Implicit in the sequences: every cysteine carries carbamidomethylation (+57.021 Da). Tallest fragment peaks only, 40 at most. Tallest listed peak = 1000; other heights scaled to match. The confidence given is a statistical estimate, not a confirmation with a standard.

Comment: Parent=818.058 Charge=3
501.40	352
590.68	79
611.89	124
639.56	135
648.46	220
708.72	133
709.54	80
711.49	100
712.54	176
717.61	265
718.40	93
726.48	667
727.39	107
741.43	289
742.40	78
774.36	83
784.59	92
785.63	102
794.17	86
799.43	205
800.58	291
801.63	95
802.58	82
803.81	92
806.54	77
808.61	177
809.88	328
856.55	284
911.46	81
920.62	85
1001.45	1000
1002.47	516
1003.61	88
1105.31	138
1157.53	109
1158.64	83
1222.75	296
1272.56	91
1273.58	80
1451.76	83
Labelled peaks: 1001.45 y10; 501.40 y10++; 1157.53 y12 +GV; 1272.56 y13 +N[+0.9840]; 856.55 y17++; 920.62 y18++ +Q; 590.68 b11++; 648.46 b12++ +N[+0.9840]; 1451.76 b14 +GV; 726.48 b14++; 1105.31 b22++; 741.43 b7 or y15-H2O++; 809.88 b16-H2O++ or b16-NH3++; 1002.47 y10 iso1; 1158.64 y12 iso1; 1273.58 y13 iso1
First choice: SPGKNEQPDQVN[+0.9840]GVPSSDQSGVPK
Conf.: 85%
Formula: C101H162N30O41 | Monoisotopic mass: 2451.1514 Da | Bond coverage: 6 of 23 | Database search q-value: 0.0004 | Observed mass: 2451.152 Da

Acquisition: Sample: Magallana gigas. Experimental condition: material: gill mitochondria; extract: phosphoprotein-enriched mitochondrial proteins. Digestion was done with trypsin. MS2 resolution: low (0.5 m/z tolerance).